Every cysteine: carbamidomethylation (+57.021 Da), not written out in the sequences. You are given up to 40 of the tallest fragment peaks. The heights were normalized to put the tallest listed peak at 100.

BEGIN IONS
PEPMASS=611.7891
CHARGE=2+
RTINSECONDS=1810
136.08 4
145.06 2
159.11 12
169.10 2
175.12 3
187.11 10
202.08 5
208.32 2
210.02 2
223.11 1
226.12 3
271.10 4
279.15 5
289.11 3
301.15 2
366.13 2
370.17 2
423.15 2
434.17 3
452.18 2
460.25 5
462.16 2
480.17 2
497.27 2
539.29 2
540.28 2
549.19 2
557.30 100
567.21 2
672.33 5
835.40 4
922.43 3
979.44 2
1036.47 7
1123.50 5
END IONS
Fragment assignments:
175.12,y1 +R
460.25,y4 +PST
557.30,y5 +P
672.33,y6 +D
835.40,y7 +Y
922.43,y8 +S
979.44,y9 +G
1036.47,y10 +G
1123.50,y11 +S
187.11,b2 +VS
301.15,b4 +GG
539.29,y5-18
540.28,y5-17
169.10,b2-18
226.12,b3-18
370.17,b5-18
159.11,a2
145.06,int SG
202.08,int SGG
289.11,int SGGS
366.13,int SYD
423.15,int GSYD
136.08,immonium Y
Best match: VSGGSYDPPSTR - near certain
Chemical formula: C51H79N15O20 | Calculated monoisotopic mass: 1221.5626 Da | Source protein: Tat pathway signal protein (RAM_00955, A0A9R0NQE2) | Order taken from the database: P9-T11

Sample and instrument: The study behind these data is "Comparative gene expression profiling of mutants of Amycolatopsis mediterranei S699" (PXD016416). The biological source of the sample is Amycolatopsis mediterranei S699. The sample: material: cells. Enzyme used for proteolysis: trypsin. The peptides were measured on Q Exactive.